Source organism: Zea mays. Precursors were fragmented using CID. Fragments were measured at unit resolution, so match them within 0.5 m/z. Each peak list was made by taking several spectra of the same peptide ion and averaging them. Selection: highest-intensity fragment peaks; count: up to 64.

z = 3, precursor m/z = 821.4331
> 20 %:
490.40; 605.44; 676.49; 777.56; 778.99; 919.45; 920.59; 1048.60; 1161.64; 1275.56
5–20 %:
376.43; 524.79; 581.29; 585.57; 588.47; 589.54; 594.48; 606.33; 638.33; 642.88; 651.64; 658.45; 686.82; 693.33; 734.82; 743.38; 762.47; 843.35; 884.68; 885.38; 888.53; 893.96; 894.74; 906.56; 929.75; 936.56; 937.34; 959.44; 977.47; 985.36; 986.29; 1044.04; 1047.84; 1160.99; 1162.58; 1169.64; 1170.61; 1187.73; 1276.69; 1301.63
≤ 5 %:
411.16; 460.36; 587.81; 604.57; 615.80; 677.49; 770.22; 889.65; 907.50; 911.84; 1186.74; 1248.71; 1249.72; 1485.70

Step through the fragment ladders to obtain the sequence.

For precursor m/z 821.4331 and charge 3+: neutral mass 2461.277 Da.

Stepping through the y ions from the C-terminus, beginning from water plus a proton (19.018):
y1 376.43: +357.41 = K(+229.16)
y2 490.40: +113.97 = N
y3 605.44: +115.04 = D
y4 676.49: +71.05 = A
y5 777.56: +101.07 = T
y6 906.56: +129.00 = E
y7 977.47: +70.91 = A
y9 1187.73: +210.26 = a mass that would fit L/I + P
y10 1301.63: +113.90 = N
Last y ion to MH+: 1160.65 = a gap, not read here

b series, read from the N-terminus, starting from a proton (1.007):
b 693.33: +692.32 = a gap, not read here
b 919.45: +226.12 = a mass that would fit E + P, or L/I + L/I
b 1048.60: +129.15 = E
b 1161.64: +113.04 = L/I
b 1275.56: +113.92 = N

These singly charged ions give only part of the sequence: <692.32><226.12>ELN<210.26>AETADNK[TMT6plex]. I and L are not distinguished.

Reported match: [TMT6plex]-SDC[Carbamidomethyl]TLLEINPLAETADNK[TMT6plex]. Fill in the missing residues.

- [TMT6plex]-SDC[Carbamidomethyl]T: calculated 692.300, observed 692.32
- LL: calculated 226.168, observed 226.12
- PL: calculated 210.137, observed 210.26
Calculated mass 2461.278 Da; observed 2461.277 Da.

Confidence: 0.99
Annotation: [(376.43, "y(1)"), (490.40, "y(2)"), (524.79, "b(7)^2+"), (585.57, "y(9)-H2O^2+"), (588.47, "y(3)-NH3"), (594.48, "y(9)^2+"), (605.44, "y(3)"), (606.33, "y(3) isotope"), (638.33, "b(9)^2+"), (651.64, "y(10)^2+"), (658.45, "y(4)-H2O"), (676.49, "y(4)"), (677.49, "y(4) isotope"), (686.82, "b(10)^2+"), (693.33, "b(4)"), (743.38, "b(11)^2+"), (777.56, "y(5)"), (778.99, "b(12)^2+"), (888.53, "y(6)-H2O"), (889.65, "y(6)-H2O isotope"), (893.96, "b(14)^2+"), (906.56, "y(6)"), (907.50, "y(6) isotope"), (919.45, "b(6)"), (920.59, "b(15)-H2O^2+"), (929.75, "b(15)^2+"), (977.47, "y(7)"), (1044.04, "b(17)^2+"), (1048.60, "b(7)"), (1161.64, "b(8)"), (1162.58, "b(8) isotope"), (1187.73, "y(9)"), (1275.56, "b(9)"), (1276.69, "b(9) isotope"), (1301.63, "y(10)")]